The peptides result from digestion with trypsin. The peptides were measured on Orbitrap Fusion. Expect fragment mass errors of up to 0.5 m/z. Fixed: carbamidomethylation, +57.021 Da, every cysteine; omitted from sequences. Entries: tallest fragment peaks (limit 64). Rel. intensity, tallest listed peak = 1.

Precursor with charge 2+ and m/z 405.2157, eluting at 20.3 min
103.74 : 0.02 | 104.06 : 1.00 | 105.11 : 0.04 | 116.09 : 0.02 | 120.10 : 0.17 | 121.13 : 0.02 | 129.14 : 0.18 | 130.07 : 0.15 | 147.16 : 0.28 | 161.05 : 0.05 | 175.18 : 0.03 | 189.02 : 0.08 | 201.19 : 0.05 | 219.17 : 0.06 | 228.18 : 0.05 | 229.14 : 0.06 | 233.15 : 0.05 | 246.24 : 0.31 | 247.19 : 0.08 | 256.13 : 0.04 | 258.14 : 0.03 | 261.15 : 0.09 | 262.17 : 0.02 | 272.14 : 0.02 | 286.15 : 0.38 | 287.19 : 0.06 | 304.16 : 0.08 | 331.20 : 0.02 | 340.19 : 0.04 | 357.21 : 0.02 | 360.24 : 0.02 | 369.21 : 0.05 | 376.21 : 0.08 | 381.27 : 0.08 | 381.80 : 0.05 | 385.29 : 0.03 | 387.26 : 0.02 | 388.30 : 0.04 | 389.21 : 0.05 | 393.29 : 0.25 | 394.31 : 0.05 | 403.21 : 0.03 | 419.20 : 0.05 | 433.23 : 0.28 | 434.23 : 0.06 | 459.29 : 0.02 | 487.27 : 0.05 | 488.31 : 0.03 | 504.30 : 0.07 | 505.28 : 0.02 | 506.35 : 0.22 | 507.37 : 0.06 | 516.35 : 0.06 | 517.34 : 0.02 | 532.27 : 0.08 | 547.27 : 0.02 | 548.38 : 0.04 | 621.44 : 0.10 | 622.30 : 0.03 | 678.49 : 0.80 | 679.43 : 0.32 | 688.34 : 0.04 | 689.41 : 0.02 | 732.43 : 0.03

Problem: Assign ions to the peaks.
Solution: 147.16 is y1 +K, 246.24 is y2 +V, 393.29 is y3 +F, 506.35 is y4 +I, 621.44 is y5 +D, 678.49 is y6 +G, 189.02 is b2 +MG, 304.16 is b3 +D, 129.14 is y1-H2O, 228.18 is y2-H2O, 376.21 is y3-NH3, 286.15 is b3-H2O, 161.05 is a2, 389.21 is a4, 120.10 is F immonium, 394.31 is y3 iso1, 507.37 is y4 iso1, 622.30 is y5 iso1, 679.43 is y6 iso1

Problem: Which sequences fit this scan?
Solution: MGDIFVK (99%)

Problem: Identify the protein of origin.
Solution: Periplasmic solute binding protein (Nmar_0328, A9A440), residues 111 to 117.